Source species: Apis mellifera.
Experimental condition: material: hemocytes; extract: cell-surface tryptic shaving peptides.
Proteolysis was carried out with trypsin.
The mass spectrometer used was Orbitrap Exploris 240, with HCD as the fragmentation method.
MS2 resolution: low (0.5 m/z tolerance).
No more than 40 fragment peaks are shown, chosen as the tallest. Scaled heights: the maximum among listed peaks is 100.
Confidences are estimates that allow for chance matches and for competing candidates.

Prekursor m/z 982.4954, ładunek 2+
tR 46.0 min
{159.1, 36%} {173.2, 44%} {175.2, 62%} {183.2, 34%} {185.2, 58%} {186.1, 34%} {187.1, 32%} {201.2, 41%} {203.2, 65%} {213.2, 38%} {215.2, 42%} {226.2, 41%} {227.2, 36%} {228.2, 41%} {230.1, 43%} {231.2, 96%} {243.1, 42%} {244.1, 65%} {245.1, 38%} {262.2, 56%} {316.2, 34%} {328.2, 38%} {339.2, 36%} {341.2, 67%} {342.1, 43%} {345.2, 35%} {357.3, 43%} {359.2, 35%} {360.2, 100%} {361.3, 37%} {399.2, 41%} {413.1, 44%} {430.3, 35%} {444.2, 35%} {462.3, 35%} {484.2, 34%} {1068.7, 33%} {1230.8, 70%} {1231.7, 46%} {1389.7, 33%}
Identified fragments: y2 +DK at 262.2 | y4 +TV at 462.3 | y12 at 1230.8 | b2 +TE at 231.2 | b3 +E at 360.2 | b2-H2O at 213.2 | a2 at 203.2 | y12 M+1 at 1231.7
Ranked matches: {"TEELNFPGVSIESVTVDK": 0.90}
Modifications: none
Bonds covered: 5 of 17
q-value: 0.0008
From protein: Hexamerin 70b (Hex70b, Q6J4Q1)
Taxon: Apis mellifera
Precursor neutral mass: 1962.976 Da